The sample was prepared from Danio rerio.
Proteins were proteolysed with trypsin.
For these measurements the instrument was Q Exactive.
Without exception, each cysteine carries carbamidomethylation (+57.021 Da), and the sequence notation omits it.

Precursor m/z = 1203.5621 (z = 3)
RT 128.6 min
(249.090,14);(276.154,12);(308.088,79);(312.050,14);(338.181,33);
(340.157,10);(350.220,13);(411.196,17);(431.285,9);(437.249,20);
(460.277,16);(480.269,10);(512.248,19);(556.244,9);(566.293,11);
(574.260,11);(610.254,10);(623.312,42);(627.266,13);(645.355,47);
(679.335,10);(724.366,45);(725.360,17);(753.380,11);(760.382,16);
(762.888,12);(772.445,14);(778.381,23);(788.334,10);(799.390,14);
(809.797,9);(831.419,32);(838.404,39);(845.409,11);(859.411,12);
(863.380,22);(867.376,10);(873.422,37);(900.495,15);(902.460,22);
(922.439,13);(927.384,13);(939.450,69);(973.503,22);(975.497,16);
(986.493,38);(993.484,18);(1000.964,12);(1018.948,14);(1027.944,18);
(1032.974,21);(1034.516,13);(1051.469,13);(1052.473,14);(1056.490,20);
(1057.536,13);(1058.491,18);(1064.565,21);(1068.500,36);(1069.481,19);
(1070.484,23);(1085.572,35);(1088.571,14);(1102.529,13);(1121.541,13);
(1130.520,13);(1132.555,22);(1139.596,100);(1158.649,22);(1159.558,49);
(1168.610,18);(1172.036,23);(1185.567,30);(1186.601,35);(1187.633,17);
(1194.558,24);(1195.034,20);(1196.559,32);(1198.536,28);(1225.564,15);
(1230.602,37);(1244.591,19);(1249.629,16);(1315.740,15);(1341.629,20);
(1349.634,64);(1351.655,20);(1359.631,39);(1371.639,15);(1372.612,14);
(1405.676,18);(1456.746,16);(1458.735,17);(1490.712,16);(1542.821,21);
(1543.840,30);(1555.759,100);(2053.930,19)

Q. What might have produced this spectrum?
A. APNQTDQGDAAGPKEQESTQPVEAGEAAADGQAIEK - 99%

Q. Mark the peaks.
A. [(276.154, "y2"), (411.196, "b4"), (460.277, "y4"), (512.248, "b5"), (610.254, "b6-NH3"), (627.266, "b6"), (645.355, "y6"), (760.382, "y7"), (778.381, "y16^2"), (831.419, "y8"), (902.460, "y9"), (927.384, "b9"), (973.503, "y10"), (1000.964, "y20^2"), (1018.948, "b20-NH3^2"), (1056.490, "y21-NH3^2"), (1102.529, "y11"), (1159.558, "y12"), (1225.564, "b24^2"), (1230.602, "y13"), (1341.629, "y27^2"), (1359.631, "y14"), (1458.735, "y15"), (1555.759, "y16"), (2053.930, "b20")]

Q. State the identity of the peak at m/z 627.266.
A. The ion at m/z 627.266 is b6, corresponding to the first 6 residues (APNQTD), charge 1+.